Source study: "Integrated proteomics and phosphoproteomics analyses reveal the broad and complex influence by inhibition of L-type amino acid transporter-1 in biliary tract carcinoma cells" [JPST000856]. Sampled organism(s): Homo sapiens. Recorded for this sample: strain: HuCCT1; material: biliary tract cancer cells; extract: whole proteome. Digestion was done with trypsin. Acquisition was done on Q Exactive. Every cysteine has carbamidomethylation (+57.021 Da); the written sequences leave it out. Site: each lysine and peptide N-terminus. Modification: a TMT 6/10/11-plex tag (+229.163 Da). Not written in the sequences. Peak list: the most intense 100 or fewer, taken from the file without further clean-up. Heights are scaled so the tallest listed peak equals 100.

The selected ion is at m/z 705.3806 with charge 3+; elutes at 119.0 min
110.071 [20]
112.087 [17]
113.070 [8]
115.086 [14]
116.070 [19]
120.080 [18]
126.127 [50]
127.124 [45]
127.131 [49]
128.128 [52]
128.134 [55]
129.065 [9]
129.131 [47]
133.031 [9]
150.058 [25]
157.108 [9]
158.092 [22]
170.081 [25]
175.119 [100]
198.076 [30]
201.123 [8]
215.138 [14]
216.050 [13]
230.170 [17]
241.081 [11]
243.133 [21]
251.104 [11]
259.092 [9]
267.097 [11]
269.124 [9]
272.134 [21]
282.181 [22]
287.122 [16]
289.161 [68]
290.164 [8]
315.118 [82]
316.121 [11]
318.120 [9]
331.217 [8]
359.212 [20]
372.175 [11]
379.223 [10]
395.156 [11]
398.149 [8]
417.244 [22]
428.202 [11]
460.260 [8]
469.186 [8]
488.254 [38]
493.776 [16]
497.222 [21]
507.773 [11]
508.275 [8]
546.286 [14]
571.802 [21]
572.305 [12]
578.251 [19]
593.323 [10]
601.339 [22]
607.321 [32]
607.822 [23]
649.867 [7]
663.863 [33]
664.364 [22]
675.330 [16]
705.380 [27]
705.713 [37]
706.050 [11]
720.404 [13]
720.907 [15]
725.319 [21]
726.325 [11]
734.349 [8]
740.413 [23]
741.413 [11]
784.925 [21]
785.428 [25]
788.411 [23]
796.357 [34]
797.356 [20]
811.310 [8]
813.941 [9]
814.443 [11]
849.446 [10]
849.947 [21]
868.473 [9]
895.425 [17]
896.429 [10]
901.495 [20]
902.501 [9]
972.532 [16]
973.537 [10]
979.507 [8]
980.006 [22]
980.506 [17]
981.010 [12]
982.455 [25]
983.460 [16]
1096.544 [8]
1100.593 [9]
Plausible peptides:
* EQ(+0.98)LRQEQALLEEIER (0.99)
PTMs: deamidation on Q2 | Molecular formula: C87[13C]4H153N24[15N]O32 | Precursor error: -0.9 ppm | Explained intensity: 55% | From protein: Plectin (PLEC, Q15149) | Residues: 1383-1397
Identified fragments: 175.119 -> y1 +R; 417.244 -> y3 +IE; 546.286 -> y4 +E; 675.330 -> y5 +E; 788.411 -> y6 +L; 901.495 -> y7 +L; 972.532 -> y8 +A; 1100.593 -> y9 +Q; 813.941 -> y13(2+); 359.212 -> b1 +E; 488.254 -> b2 +Q(+0.98); 601.339 -> b3 +L; 379.223 -> b4(2+) +R; 507.773 -> b6(2+) +QE; 571.802 -> b7(2+) +Q; 607.321 -> b8(2+) +A; 663.863 -> b9(2+) +L; 720.404 -> b10(2+) +L; 784.925 -> b11(2+) +E; 849.446 -> b12(2+) +E; 157.108 -> y1-H2O; 158.092 -> y1-NH3; 740.413 -> b4-NH3; 868.473 -> b5-NH3; 331.217 -> a1; 460.260 -> a2; 705.380 -> precursor(3+); 372.175 -> int LEE; 112.087 -> imm(R-NH3); 230.170 -> intact tag; 126.127 -> reporter; 127.124 -> reporter; 127.131 -> reporter; 128.128 -> reporter; 128.134 -> reporter; 129.131 -> reporter; 508.275 -> b6(2+) iso1; 572.305 -> b7(2+) iso1; 607.822 -> b8(2+) iso1; 664.364 -> b9(2+) iso1; 705.713 -> precursor(3+) iso1; 706.050 -> precursor(3+) iso2; 720.907 -> b10(2+) iso1; 741.413 -> b4-NH3 iso1; 785.428 -> b11(2+) iso1; 814.443 -> y13(2+) iso1; 902.501 -> y7 iso1; 973.537 -> y8 iso1